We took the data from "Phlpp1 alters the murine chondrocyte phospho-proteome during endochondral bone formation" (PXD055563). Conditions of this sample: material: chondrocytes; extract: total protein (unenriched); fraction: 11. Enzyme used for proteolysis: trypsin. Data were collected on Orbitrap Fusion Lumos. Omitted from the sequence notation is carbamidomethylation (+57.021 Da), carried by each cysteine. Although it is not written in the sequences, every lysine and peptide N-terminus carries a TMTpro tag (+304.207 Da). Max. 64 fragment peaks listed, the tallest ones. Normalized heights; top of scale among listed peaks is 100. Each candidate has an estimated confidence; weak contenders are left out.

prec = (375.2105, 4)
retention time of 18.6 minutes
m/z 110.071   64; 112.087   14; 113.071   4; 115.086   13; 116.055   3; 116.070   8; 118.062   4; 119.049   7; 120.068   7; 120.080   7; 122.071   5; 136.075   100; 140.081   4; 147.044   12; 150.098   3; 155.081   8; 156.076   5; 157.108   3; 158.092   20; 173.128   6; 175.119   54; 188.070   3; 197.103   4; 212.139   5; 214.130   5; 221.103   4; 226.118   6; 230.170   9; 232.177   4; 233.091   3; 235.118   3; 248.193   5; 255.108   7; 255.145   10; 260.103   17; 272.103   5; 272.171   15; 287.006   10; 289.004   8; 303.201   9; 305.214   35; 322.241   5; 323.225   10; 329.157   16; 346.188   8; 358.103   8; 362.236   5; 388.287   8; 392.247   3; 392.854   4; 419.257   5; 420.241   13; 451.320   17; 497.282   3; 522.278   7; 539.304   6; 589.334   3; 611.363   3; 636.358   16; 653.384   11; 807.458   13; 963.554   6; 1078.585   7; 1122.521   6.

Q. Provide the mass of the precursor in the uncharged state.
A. 1496.813 Da, calculated as (m/z − 1.00728) × 4.

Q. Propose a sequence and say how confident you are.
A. DDRGPPQRPR (99%)

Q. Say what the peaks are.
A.
- 112.087: immonium R-NH3
- 157.108: y1-H2O
- 158.092: y1-NH3
- 175.119: y1
- 255.145: y2-NH3
- 272.171: y2
- 305.214: intact tag
- 329.157: internal-DRG
- 346.188: b3^2
- 392.247: a1
- 420.241: b1
- 539.304: y4-NH3
- 636.358: y5-NH3
- 653.384: y5
- 807.458: y7
- 963.554: y8
- 1078.585: y9

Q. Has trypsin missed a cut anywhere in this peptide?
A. 1 in total, after R3.

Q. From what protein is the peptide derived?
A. Eukaryotic translation initiation factor 4B (Eif4b, Q8BGD9), residues 324 to 333.

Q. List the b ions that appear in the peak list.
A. b1 and b3.

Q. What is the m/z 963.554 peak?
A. m/z 963.554: y8, the last 8 residues (RGPPQRPR), charge 1+.